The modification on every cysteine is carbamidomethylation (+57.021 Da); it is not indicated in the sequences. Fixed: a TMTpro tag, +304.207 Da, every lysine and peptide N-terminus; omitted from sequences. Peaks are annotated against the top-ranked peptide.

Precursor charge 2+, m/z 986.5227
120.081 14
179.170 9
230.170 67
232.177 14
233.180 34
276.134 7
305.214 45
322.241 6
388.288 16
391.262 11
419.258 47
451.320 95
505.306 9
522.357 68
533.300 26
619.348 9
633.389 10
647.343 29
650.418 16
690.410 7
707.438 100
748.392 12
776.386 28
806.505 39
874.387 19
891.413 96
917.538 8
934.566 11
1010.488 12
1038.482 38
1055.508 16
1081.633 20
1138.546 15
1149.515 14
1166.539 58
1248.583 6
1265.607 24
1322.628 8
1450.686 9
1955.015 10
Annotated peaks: y1 451.320; y2 522.357; y3 650.418; y4 707.438; y5 806.505; y6 934.566; y7 1081.633; b1 419.258; b2 533.300; b3 647.343; b4 776.386; b5 891.413; b6 1038.482; b7 1166.539; b8 1265.607; b9 1322.628; b10 1450.686; y3-NH3 633.389; y4-NH3 690.410; y6-NH3 917.538; b5-NH3 874.387; b7-NH3 1149.515; b8-NH3 1248.583; a1 391.262; a2 505.306; a3 619.348; a4 748.392; a6 1010.488; a7 1138.546; internal FQ 276.134; immonium F 120.081; whole tag 305.214
Match: NNNEDFQVGQAK
Match probability: 99%
Could also be: none
Elemental formula: C72[13C]14H136N20[15N]4O28; Monoisotopic mass: 1971.0307 Da; Error: +0.1 ppm; Matched intensity: 84%; Bonds covered: 11 of 11; Protein match: Transketolase (TKT, P29401); Residues: 482-493; Measured neutral mass: 1971.031 Da; Peptide ends: one end was not made by the enzyme; Residues the ladder does not order: none

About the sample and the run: This one is from Homo sapiens. Digest: trypsin.